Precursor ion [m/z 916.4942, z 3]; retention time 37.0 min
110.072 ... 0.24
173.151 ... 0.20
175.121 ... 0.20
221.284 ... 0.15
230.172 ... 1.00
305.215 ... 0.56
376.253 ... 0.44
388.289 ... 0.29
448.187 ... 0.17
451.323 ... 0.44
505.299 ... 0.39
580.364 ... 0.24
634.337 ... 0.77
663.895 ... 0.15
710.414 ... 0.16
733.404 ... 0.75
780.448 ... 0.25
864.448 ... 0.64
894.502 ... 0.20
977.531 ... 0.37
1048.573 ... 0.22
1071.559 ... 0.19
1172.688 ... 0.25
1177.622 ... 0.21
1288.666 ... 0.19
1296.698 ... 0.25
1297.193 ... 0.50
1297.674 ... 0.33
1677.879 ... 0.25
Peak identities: 451.323 y1 +K[TMTpro] | 580.364 y2 +E | 780.448 y4 +AE | 894.502 y5 +N | 663.895 y6^2 +K[TMTpro] | 376.253 b1 +[TMTpro]-A | 505.299 b2 +E | 634.337 b3 +E | 733.404 b4 +V | 864.448 b5 +M | 977.531 b6 +L | 1048.573 b7 +A | 1177.622 b8 +E | 1288.666 b9-18 | 305.215 tag ion
ID: [TMTpro]-AEEVMLAEEDK[TMTpro]NAEEK[TMTpro], secure, 99%
Elemental formula: C99[13C]21H198N22[15N]6O41S
Monoisotopic mass: 2746.4517 Da
Bonds covered: 13 of 15
Order not shown by the fragments: E9-D10, A13-E14

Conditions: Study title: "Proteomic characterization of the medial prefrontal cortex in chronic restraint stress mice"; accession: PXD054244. Organism: Mus musculus. Sample conditions: material: medial prefrontal cortex. Enzyme used for proteolysis: trypsin. The mass spectrometer used for acquisition was Orbitrap Fusion Lumos.